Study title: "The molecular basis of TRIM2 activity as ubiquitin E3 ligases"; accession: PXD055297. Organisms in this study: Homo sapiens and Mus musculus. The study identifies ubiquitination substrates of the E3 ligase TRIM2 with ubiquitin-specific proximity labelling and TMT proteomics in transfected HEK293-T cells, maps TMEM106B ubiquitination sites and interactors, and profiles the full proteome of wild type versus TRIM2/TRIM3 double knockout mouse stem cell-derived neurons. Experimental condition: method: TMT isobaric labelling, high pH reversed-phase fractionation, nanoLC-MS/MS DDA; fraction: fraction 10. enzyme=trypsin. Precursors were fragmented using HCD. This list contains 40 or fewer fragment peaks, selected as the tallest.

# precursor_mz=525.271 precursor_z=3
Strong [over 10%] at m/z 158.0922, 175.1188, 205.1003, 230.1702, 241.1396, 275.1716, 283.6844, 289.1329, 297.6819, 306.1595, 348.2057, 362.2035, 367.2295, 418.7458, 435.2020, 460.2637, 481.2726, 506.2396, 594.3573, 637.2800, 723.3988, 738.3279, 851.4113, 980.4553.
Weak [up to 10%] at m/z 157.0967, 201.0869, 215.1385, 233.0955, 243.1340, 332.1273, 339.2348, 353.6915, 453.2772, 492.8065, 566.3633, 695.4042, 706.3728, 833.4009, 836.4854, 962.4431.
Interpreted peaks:
y1	175.1188
y2	306.1595
y3	435.2020
y4	506.2396
y5	637.2800
y6	738.3279
y7	851.4113
y8	980.4553
b1	367.2295
b2	481.2726
b2++	241.1396
b3	594.3573
b3++	297.6819
b4	723.3988
b4++	362.2035
b5	836.4854
b5++	418.7458
y1-NH3	158.0922
y2-NH3	289.1329
y7-H2O	833.4009
y8-H2O	962.4431
b4-NH3	706.3728
b4-NH3++	353.6915
b6-H2O++	460.2637
a1	339.2348
a2	453.2772
a3	566.3633
a4	695.4042
int. AE	201.0869
int. TM-CO	205.1003
int. LT	215.1385
int. TM	233.0955
int. LE	243.1340
int. MAE	332.1273
intact tag	230.1702
Candidate peptides:
- [TMT6plex]-HNLELTMAEMR (very strong)
Theoretical neutral mass: 1572.7955 Da; Matched intensity: 88%; Residues the ladder does not order: none